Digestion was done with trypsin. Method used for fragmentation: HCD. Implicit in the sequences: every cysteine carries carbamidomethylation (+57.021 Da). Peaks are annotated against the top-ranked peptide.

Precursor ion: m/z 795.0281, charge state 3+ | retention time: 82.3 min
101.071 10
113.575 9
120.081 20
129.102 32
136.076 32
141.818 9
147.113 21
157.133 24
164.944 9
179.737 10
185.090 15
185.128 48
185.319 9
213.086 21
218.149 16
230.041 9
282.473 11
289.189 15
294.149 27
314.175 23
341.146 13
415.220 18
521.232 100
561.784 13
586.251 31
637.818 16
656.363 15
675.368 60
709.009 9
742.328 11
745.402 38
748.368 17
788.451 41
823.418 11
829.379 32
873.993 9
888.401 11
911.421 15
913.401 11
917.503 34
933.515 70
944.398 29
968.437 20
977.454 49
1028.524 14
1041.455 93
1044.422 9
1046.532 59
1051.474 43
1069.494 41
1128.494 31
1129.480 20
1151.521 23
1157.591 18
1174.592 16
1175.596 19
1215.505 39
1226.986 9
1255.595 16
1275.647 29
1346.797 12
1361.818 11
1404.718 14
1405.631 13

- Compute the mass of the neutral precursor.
  2382.062 Da, i.e. (m/z − 1.00728) × 3.

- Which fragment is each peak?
  147.113 (y_1), 294.149 (y_2), 586.251 (y_4), 829.379 (y_7), 944.398 (y_8), 1041.455 (y_9), 521.232 (y_9^2+), 1128.494 (y_10), 1215.505 (y_11), 748.368 (b_7), 911.421 (b_8), 968.437 (b_9), 1069.494 (b_10), 1255.595 (b_12), 129.102 (y_1-18), 977.454 (y_9-64), 1051.474 (b_10-18), 1151.521 (b_11-17), 101.071 (immonium Q), 120.081 (immonium F), 136.076 (immonium Y)

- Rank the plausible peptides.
  AKDTQGFYGTVSSPDSGVYEM[+15.9949]K
Assignment confidence: 99%

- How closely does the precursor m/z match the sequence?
  Error -2.6 ppm vs. calculated m/z 795.0301.

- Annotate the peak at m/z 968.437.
  The peak at m/z 968.437 comes from b_9, that is, the first 9 residues (AKDTQGFYG), charge 1+.